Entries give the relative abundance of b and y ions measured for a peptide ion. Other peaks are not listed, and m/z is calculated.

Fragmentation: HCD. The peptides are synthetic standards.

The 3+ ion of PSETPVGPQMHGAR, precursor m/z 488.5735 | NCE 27
{525.269, 100} y10^2+, {575.793, 37} y11^2+, {427.208, 32} y8^2+, {683.830, 28} y13^2+, {185.092, 24} b2, {415.182, 21} b4, {440.236, 18} y4, {398.698, 18} y7^2+, {853.410, 17} y8, {476.743, 16} y9^2+,
{571.277, 16} y5, {175.119, 15} y1, {640.314, 14} y12^2+, {314.135, 11} b3, {611.304, 11} b6, {303.178, 9} y3, {668.325, 8} b7, {512.235, 8} b5, {796.388, 8} y7, {581.271, 5} b11^2+,
{1049.531, 5} y10, {220.622, 5} y4^2+, {286.142, 3} y5^2+, {246.156, 2} y2

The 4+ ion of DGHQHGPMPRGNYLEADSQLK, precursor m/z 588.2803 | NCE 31
{724.318, 100} b13^2+, {790.394, 55} y7, {642.786, 50} b12^2+, {661.352, 49} y6, {590.314, 27} y5, {475.287, 26} y4, {780.860, 23} b14^2+, {483.214, 20} b13^3+, {147.113, 17} y1, {845.381, 15} b15^2+,
{260.197, 13} y2, {745.884, 12} y13^2+, {575.232, 11} b5, {316.630, 10} b6^2+, {859.930, 10} y15^2+, {438.173, 10} b4, {288.120, 8} b5^2+, {888.441, 8} y16^2+, {632.254, 7} b6, {365.157, 7} b7^2+,
{310.115, 7} b3, {563.923, 6} b15^3+, {811.404, 5} y14^2+, {428.860, 5} b12^3+, {520.909, 4} b14^3+, {903.478, 4} y8, {585.765, 3} b11^2+, {938.413, 3} b17^2+, {388.255, 2} y3, {557.254, 2} b10^2+,
{452.243, 2} y8^2+, {430.677, 2} b8^2+, {573.622, 2} y15^3+, {981.929, 2} b18^2+, {331.179, 1} y6^2+, {625.945, 1} b17^3+

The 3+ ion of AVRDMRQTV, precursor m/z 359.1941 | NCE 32
{365.195, 100} b6^2+, {442.241, 78} b4, {429.224, 43} b7^2+, {118.086, 36} y1, {453.235, 24} y7^2+, {502.769, 17} y8^2+, {573.281, 16} b5, {479.748, 12} b8^2+, {171.113, 12} b2, {327.214, 11} b3,
{729.382, 9} b6, {219.134, 8} y2, {221.624, 4} b4^2+, {749.361, 4} y6

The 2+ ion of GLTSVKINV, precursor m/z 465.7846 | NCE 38
{171.113, 100} b2, {118.086, 66} y1, {473.308, 65} y4, {232.129, 38} y2, {572.377, 22} y5, {272.160, 22} b3, {659.409, 17} y6, {345.213, 14} y3, {760.456, 7} y7, {699.440, 5} b7,
{458.261, 4} b5, {359.193, 4} b4, {407.245, 3} b8^2+, {813.483, 2} b8, {350.224, 2} b7^2+, {586.356, 1} b6

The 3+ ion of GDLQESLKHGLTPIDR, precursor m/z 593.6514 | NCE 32
{683.378, 100} y12^2+, {175.119, 86} y1, {771.436, 80} y7, {747.407, 66} y13^2+, {500.283, 64} y4, {908.495, 56} y8, {454.751, 44} y8^2+, {601.330, 35} y5, {618.857, 34} y11^2+, {286.140, 28} b3,
{714.414, 20} y6, {803.949, 18} y14^2+, {518.799, 14} y9^2+, {533.270, 14} b10^2+, {250.645, 12} y4^2+, {173.056, 12} b2, {414.198, 12} b4

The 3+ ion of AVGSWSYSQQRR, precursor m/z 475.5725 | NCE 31
{627.802, 100} y10^2+, {171.113, 7} b2, {599.292, 7} y9^2+, {555.776, 7} y8^2+, {462.736, 5} y7^2+, {677.337, 4} y11^2+, {175.119, 2} y1, {228.134, 1} b3, {419.220, 1} y6^2+, {337.688, 1} y5^2+,
{674.369, 1} y5, {924.465, 1} y7, {315.166, 1} b4, {331.220, 1} y2, {837.433, 1} y6, {294.172, 1} y4^2+